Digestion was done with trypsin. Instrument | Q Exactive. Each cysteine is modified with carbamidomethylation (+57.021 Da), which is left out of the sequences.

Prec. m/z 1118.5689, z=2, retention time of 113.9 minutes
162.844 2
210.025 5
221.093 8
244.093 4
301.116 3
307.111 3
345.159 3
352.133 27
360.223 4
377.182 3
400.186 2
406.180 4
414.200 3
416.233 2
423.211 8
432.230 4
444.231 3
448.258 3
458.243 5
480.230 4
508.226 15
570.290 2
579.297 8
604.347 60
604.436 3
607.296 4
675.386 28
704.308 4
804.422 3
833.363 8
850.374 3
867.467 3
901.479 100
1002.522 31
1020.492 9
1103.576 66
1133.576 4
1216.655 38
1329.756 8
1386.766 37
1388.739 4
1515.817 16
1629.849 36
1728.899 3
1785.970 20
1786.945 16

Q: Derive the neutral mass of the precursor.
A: 2235.123 Da. Working: subtract the proton mass 1.00728 from the m/z, then multiply by 2.

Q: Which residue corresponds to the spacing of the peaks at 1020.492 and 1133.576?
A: The separation is 113.084, consistent with leucine or isoleucine (L/I) at residue mass 113.084.

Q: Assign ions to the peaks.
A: 221.093 [b2] | 244.093 [internal NE] | 301.116 [internal NEG] | 345.159 [internal GMVG] | 352.133 [b3] | 360.223 [y4] | 400.186 [internal GVNE] | 414.200 [internal NEGL] | 458.243 [internal PFGGV] | 480.230 [a5] | 508.226 [b5] | 579.297 [a6] | 604.347 [y6] | 607.296 [b6] | 675.386 [y7] | 704.308 [b7-NH3] | 804.422 [y8] | 833.363 [b8-NH3] | 850.374 [b8] | 901.479 [y9] | 1002.522 [y10] | 1020.492 [b10] | 1103.576 [y11] | 1133.576 [b11] | 1216.655 [y12] | 1329.756 [y13] | 1386.766 [y14] | 1515.817 [y15] | 1629.849 [y16] | 1728.899 [y17] | 1785.970 [y18]

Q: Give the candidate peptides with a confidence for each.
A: YGMVGVNEGLITTPEAPFGGVK - 99%

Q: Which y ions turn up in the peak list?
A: y4, y6, y7, y8, y9, y10, y11, y12, y13, y14, y15, y16, y17 and y18.

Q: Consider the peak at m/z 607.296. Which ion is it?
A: The ion observed at m/z 607.296 is b6. It represents the first 6 residues (YGMVGV), charge 1+.